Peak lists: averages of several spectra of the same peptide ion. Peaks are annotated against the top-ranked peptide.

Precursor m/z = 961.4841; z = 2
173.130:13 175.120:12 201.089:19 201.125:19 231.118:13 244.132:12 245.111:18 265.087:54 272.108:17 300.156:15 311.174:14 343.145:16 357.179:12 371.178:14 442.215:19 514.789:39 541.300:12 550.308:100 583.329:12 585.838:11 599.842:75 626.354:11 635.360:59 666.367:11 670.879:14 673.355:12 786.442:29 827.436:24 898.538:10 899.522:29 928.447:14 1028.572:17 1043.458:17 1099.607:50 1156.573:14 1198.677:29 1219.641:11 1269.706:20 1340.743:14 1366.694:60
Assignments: y2 +MD = 265.087; b2 +SI = 201.125; b6 = 673.355; b7 +I = 786.442; b8 +I = 899.522; b9 +E = 1028.572; b9++ = 514.789; b10 +A = 1099.607; b10++ = 550.308; b11 +V = 1198.677; b11++ = 599.842; b12 +A = 1269.706; b12++ = 635.360; b13 +A = 1340.743; b13++ = 670.879; b10-H2O++ = 541.300; b12-H2O++ = 626.354; a2 = 173.130; int EA = 201.089; int VM = 231.118; int KD = 244.132; int EAV = 300.156; int DQI = 357.179
Match: SITKDQIIEAVAAMSVMD - secure
Matched intensity: 70%
Bonds covered: 10 of 17
Protein match: Large ribosomal subunit protein bL12 (rplL, P0A7K2)
Protein positions: 2-19
Organism: Escherichia coli
Order not fixed by the main ion series: S1-I2, T3-Q6, M14-V16, M17-D18

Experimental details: Species of origin: Escherichia coli. Dissociation method: HCD.